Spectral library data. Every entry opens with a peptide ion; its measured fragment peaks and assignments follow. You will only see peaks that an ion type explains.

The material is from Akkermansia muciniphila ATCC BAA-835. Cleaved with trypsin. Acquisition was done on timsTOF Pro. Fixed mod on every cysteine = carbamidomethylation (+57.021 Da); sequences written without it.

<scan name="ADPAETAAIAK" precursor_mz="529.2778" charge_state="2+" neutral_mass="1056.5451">
<mzs>266.111 284.124 298.138 355.158 373.172 473.305 541.259 567.243 574.351 638.270 703.396 774.434 853.481 871.487 986.512</mzs>
<intensities>15 112 42 17 15 27 71 13 68 11 156 200 34 999 45</intensities>
<assignment>"b3-H2O" "b3" "internal PAE" "b4" "internal AETA" "y5" "internal PAETAA" "b6-H2O" "y6" "b7-H2O" "y7" "y8" "y9-H2O" "y9" "y10"</assignment>
</scan>
Estimated confidence: 0.99

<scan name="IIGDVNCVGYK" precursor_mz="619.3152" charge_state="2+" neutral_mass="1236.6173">
<mzs>199.180 227.176 284.199 286.137 310.176 367.196 386.166 399.222 466.262 626.297 740.331 839.403 954.430 994.436 1011.454 1124.533 1237.616</mzs>
<intensities>30 51 30 16 61 83 14 45 71 85 207 122 87 23 999 241 233</intensities>
<assignment>"a2" "b2" "b3" "internal IGD" "y2" "y3" "internal GDVN" "b4" "y4" "y5" "y6" "y7" "y8" "y9-NH3" "y9" "y10" "parent"</assignment>
</scan>
Estimated confidence: 0.99

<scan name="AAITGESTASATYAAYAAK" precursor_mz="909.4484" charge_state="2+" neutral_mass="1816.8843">
<mzs>288.118 289.185 339.203 357.212 375.149 386.237 396.222 401.204 414.234 452.248 515.283 523.286 543.272 594.322 602.314 612.294 630.307 713.346 731.359 757.385 784.384 802.391 858.433 929.481 1016.502 1061.503 1087.539 1188.588 1275.626 1544.712 1562.729 1675.820 1817.885</mzs>
<intensities>232 237 191 498 154 162 126 107 171 515 343 713 999 733 152 283 372 421 240 484 305 567 612 170 835 120 534 226 265 241 901 325 710</intensities>
<assignment>"internal TGE" "y3" "b4-H2O" "b4" "internal TGES" "a5" "b5-H2O" "internal ITGE" "b5" "y4" "a6" "y5" "b6" "y6" "a7" "b7-H2O" "b7" "b8-H2O" "b8" "y7" "b9-H2O" "b9" "y8" "y9" "y10" "b12" "y11" "y12" "y13" "y16-H2O" "y16" "y17" "parent"</assignment>
</scan>
Estimated confidence: 0.99